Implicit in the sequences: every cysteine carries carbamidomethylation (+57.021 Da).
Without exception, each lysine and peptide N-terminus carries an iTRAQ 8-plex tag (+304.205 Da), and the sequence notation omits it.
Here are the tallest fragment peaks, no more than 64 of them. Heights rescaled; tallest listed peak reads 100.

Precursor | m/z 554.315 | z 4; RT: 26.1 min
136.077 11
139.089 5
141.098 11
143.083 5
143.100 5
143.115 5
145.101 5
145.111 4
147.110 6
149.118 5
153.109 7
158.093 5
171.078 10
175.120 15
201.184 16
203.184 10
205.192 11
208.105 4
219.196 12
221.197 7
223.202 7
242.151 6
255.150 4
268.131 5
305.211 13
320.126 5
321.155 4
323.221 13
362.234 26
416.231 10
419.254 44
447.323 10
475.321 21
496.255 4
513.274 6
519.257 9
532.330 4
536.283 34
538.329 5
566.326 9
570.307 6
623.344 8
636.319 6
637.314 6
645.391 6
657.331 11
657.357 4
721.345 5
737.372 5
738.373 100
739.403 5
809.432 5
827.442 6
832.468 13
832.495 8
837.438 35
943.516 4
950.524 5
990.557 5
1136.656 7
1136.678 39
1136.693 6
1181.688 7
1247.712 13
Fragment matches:
136.077  imm Y
158.093  y1-NH3
175.120  y1
242.151  int LQ
305.211  whole tag
320.126  int FGD
321.155  y2-NH3
419.254  b1
519.257  y4-NH3
536.283  y4
538.329  a2
566.326  b2
623.344  b3
721.345  b4-NH3
738.373  b4
837.438  b5
950.524  b6
1136.678  y7
1247.712  y8-NH3
Sequence: NFGDVLQPAKPTYR (0.99)
Backbone bonds with an ion: 9 of 13; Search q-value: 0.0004; Species: Felis catus; Neutral mass: 2213.231 Da; Order not shown by the fragments: P8-K10, P11-Y13

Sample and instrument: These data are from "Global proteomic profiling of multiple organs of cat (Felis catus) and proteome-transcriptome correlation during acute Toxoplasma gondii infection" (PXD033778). organism=Felis catus. Conditions of this sample: time: 7 days post-infection. Digestion enzyme: trypsin. Run on TripleTOF 5600.